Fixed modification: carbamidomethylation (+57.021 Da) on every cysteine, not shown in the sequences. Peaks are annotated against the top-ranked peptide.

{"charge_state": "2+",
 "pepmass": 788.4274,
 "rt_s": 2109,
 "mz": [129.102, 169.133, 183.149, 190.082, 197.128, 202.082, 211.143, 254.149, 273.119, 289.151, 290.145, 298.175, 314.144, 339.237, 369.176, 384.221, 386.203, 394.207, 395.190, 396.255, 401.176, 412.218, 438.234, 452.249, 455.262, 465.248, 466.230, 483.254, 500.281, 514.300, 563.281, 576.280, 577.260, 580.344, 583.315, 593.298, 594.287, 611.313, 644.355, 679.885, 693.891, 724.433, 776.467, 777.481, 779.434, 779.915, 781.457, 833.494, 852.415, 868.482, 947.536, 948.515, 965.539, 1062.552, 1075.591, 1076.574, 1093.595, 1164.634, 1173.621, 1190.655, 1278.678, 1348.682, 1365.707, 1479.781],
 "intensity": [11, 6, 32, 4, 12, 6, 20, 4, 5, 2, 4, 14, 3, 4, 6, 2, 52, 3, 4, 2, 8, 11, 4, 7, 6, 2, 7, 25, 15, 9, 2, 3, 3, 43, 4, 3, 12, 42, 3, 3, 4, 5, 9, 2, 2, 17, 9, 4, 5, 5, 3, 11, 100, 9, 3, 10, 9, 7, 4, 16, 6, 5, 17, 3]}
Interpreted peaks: 190.08 y2 +GN, 289.15 y3 +V, 386.20 y4 +P, 514.30 y5 +K, 724.43 y7 +PL, 781.46 y8 +G, 868.48 y9 +S, 965.54 y10 +P, 1093.60 y11 +Q, 1164.63 y12 +A, 1278.68 y13 +N, 1365.71 y14 +S, 211.14 b2 +PL, 298.18 b3 +S, 412.22 b4 +N, 483.25 b5 +A, 611.31 b6 +Q, 852.42 b9 +PSG, 1062.55 b11 +PL, 1190.66 b12 +K, 644.36 b13++ +P, 693.89 b14++ +V, 369.18 y4-NH3, 947.54 y10-H2O, 948.52 y10-NH3, 1075.59 y11-H2O, 1076.57 y11-NH3, 1348.68 y14-NH3, 394.21 b4-H2O, 395.19 b4-NH3, 465.25 b5-H2O, 466.23 b5-NH3, 593.30 b6-H2O, 594.29 b6-NH3, 1173.62 b12-NH3, 183.15 a2, 384.22 a4, 455.26 a5, 583.32 a6, 779.92 precursor-NH3++, 169.13 int(PV-CO), 197.13 int(PV), 202.08 int(SN), 254.15 int(PVG), 273.12 int(SNA), 314.14 int(NAQ), 339.24 int(PLK), 401.18 int(SNAQ), 452.25 int(PSGPL), 580.34 int(PSGPLK)
First choice: PLSNAQPSGPLKPVGN (prob. 99%)
Theoretical neutral mass: 1574.8417 Da | Matched intensity: 90% | Organism: Homo sapiens | Neutral mass: 1574.840 Da

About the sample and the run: In terms of species, the sample is from Homo sapiens. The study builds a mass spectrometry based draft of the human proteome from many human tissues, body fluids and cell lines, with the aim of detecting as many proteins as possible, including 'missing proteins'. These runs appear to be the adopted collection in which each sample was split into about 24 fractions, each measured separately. For these spectra the fragmentation method was HCD.